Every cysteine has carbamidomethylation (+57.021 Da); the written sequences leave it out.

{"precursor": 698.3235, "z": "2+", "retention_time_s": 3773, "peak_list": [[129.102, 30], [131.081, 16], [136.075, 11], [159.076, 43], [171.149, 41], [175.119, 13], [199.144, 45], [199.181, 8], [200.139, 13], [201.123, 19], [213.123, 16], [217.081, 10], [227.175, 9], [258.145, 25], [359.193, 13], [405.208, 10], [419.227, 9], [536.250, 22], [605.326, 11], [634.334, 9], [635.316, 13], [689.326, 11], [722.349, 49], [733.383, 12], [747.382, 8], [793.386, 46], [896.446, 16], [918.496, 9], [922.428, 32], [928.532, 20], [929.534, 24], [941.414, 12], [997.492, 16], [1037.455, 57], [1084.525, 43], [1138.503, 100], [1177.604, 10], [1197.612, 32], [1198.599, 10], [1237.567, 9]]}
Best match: SAVTDEASVMTER, probability 99%
Modifications: none
Calculated monoisotopic mass: 1394.6348 Da
Precursor error: -1.7 ppm
Intensity explained: 53%
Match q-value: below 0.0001
Order not fixed by the main ion series: S1-A2, T11-E12
Annotated peaks: 1138.503 y10; 1037.455 y9; 722.349 y6; 793.386 y7; 159.076 b2; 922.428 y8; 258.145 b3; 536.250 y4; 201.123 int. VT; 131.081 a2; 359.193 b4; 175.119 y1; 635.316 y5; 405.208 y3; 217.081 int. TD; 1237.567 y11
Likely interfering peptide: VVISTYQSVSGAGK [z=2] - 199.144 b2; 419.227 y5; 605.326 y7; 733.383 y8; 896.446 y9; 997.492 y10; 1084.525 y11; 1197.612 y12

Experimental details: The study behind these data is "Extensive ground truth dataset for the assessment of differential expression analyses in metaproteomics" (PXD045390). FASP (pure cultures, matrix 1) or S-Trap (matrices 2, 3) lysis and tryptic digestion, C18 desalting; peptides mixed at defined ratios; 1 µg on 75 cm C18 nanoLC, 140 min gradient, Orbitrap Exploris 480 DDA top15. enzyme=trypsin. MS2 spectra: HCD, acquired on Orbitrap Exploris 480.